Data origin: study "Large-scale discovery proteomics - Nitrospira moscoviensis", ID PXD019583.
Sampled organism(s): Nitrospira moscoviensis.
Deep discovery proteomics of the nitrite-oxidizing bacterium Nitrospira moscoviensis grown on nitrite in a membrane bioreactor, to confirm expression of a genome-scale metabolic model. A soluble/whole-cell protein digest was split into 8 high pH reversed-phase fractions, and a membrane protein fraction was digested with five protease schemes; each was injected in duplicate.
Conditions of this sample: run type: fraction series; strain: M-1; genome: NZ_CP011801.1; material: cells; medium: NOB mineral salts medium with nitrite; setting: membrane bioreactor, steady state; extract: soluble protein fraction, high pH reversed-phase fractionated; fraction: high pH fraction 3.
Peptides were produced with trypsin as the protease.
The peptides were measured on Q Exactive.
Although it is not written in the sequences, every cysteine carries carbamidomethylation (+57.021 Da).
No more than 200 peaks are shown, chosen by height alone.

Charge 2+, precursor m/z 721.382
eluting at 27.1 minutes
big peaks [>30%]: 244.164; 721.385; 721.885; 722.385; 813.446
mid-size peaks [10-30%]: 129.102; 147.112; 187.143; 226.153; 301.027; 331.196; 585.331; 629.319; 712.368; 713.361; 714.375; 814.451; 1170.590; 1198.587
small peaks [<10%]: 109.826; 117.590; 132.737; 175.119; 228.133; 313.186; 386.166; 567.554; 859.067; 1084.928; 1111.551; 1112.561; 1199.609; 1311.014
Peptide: TIRVDEVPSNSPK - 0.99
Mods: none | Molecular formula: C61H104N18O22 | Theoretical neutral mass: 1440.7573 Da | Organism: Nitrospira moscoviensis | Precursor neutral mass: 1440.749 Da | Residues whose order the peaks leave open: T1-D5, P8-N10
Explained peaks: 129.10: y1-H2O, 147.11: y1, 187.14: a2, 226.15: y2-H2O, 244.16: y2, 313.19: y3-H2O, 331.20: y3, 386.17: internal PSNS, 585.33: b5, 629.32: y6, 712.37: parent-H2O 2+, 714.38: b6, 721.39: parent 2+, 721.89: parent 2+ isotope, 722.39: parent 2+ 2nd isotope, 813.45: b7, 814.45: b7 isotope, 1111.55: b10, 1112.56: b10 isotope, 1198.59: b11